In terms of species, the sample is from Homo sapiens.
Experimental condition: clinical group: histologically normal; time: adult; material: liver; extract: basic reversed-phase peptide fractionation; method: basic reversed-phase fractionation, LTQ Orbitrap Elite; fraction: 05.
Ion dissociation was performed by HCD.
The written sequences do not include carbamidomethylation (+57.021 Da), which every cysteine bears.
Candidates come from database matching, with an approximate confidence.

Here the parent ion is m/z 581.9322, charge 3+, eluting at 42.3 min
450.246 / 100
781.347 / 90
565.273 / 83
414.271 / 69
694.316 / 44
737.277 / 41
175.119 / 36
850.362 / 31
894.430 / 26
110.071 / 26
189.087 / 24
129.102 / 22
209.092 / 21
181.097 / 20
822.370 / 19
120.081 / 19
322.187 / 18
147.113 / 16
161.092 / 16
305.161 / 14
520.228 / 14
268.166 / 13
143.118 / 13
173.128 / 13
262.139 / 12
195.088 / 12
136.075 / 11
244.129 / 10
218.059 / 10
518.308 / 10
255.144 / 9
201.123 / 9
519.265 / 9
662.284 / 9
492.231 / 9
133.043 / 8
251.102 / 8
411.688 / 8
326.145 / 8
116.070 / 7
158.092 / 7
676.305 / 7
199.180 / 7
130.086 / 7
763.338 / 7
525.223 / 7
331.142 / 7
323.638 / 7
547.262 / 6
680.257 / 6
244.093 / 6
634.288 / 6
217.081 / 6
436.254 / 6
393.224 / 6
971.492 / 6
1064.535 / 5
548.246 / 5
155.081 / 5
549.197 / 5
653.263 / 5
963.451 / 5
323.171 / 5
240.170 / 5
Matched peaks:
  175.119 y1
  322.187 y2
  393.224 y3
  450.246 y4
  565.273 y5
  694.316 y6
  781.347 y7
  894.430 y8
  1064.535 y10
  189.087 b2
  326.145 b3
  520.228 b5
  680.257 b6
  737.277 b7
  850.362 b8
  963.451 b9
  158.092 y1-NH3
  305.161 y2-NH3
  548.246 y5-NH3
  676.305 y6-H2O
  763.338 y7-H2O
  161.092 a2
  492.231 a5
  822.370 a8
  173.128 internal-LS-CO
  195.088 internal-HG
  201.123 internal-LS
  217.081 internal-SE
  218.059 internal-CG
  244.093 internal-N[Deamidated]GA
  331.142 internal-CGL
  110.071 H immonium
  120.081 F immonium
  133.043 C(cam) immonium
Candidate: TSHGHCGLLSEN[Deamidated]GAFR (prob. 0.99)
PTMs: deamidation on N12; Chemical formula: C72H110N24O25S; Explained intensity: 68%; Bonds covered: 13 of 15; Protein match: Delta-aminolevulinic acid dehydratase (ALAD, P13716); Protein positions: 127-142; Protein's organism: Homo sapiens